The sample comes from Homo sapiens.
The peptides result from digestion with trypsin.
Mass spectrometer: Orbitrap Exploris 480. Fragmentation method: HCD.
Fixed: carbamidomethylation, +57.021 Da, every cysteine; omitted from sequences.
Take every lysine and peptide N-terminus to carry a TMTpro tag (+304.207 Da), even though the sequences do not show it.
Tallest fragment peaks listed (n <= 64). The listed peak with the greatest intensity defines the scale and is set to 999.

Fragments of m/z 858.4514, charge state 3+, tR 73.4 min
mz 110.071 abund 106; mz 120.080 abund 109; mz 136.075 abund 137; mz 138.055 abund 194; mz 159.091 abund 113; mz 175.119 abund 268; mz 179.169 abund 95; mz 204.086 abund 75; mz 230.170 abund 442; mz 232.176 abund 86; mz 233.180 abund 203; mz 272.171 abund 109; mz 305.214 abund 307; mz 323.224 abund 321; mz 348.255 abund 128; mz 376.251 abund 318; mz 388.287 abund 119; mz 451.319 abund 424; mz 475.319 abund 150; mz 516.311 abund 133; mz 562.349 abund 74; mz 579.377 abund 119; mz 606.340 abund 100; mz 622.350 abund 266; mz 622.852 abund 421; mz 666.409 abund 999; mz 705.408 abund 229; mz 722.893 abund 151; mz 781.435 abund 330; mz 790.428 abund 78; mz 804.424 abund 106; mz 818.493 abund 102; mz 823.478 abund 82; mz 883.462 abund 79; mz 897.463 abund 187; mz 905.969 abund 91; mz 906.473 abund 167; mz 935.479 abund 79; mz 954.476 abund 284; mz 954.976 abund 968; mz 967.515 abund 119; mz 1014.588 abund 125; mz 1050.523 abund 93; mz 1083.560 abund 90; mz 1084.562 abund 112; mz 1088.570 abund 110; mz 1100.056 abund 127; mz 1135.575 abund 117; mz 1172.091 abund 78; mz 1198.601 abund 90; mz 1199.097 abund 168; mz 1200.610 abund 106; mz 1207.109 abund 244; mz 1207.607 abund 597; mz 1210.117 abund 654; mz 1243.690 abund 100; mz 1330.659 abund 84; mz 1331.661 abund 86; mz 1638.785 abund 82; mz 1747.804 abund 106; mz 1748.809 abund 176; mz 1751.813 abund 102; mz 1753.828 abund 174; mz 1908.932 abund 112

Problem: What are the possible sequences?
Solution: AVTELGRPDAEYWN[Deamidated]SQK
Confidence: 99%
Could also be: none found

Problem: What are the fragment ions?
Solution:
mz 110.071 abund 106 n/a; mz 120.080 abund 109 n/a; mz 136.075 abund 137 immonium Y; mz 138.055 abund 194 n/a; mz 159.091 abund 113 immonium W; mz 175.119 abund 268 n/a; mz 179.169 abund 95 n/a; mz 204.086 abund 75 n/a; mz 230.170 abund 442 n/a; mz 232.176 abund 86 n/a; mz 233.180 abund 203 n/a; mz 272.171 abund 109 n/a; mz 305.214 abund 307 whole tag; mz 323.224 abund 321 n/a; mz 348.255 abund 128 a1; mz 376.251 abund 318 b1; mz 388.287 abund 119 n/a; mz 451.319 abund 424 y1; mz 475.319 abund 150 b2; mz 516.311 abund 133 b7²⁺; mz 562.349 abund 74 y2-NH3; mz 579.377 abund 119 y2; mz 606.340 abund 100 n/a; mz 622.350 abund 266 b9²⁺; mz 622.852 abund 421 n/a; mz 666.409 abund 999 y3; mz 705.408 abund 229 b4; mz 722.893 abund 151 n/a; mz 781.435 abund 330 y4; mz 790.428 abund 78 n/a; mz 804.424 abund 106 n/a; mz 818.493 abund 102 b5; mz 823.478 abund 82 n/a; mz 883.462 abund 79 n/a; mz 897.463 abund 187 n/a; mz 905.969 abund 91 n/a; mz 906.473 abund 167 n/a; mz 935.479 abund 79 n/a; mz 954.476 abund 284 b14²⁺; mz 954.976 abund 968 n/a; mz 967.515 abund 119 y5; mz 1014.588 abund 125 b7-NH3; mz 1050.523 abund 93 n/a; mz 1083.560 abund 90 n/a; mz 1084.562 abund 112 n/a; mz 1088.570 abund 110 n/a; mz 1100.056 abund 127 n/a; mz 1135.575 abund 117 n/a; mz 1172.091 abund 78 n/a; mz 1198.601 abund 90 n/a; mz 1199.097 abund 168 n/a; mz 1200.610 abund 106 n/a; mz 1207.109 abund 244 n/a; mz 1207.607 abund 597 n/a; mz 1210.117 abund 654 n/a; mz 1243.690 abund 100 b9; mz 1330.659 abund 84 y8; mz 1331.661 abund 86 y8 13C; mz 1638.785 abund 82 n/a; mz 1747.804 abund 106 n/a; mz 1748.809 abund 176 n/a; mz 1751.813 abund 102 n/a; mz 1753.828 abund 174 n/a; mz 1908.932 abund 112 n/a

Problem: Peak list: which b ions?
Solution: b1, b2, b4, b5, b7, b9 and b14.

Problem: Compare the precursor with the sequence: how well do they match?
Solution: m/z (calc) = 858.4546; error = -3.7 ppm.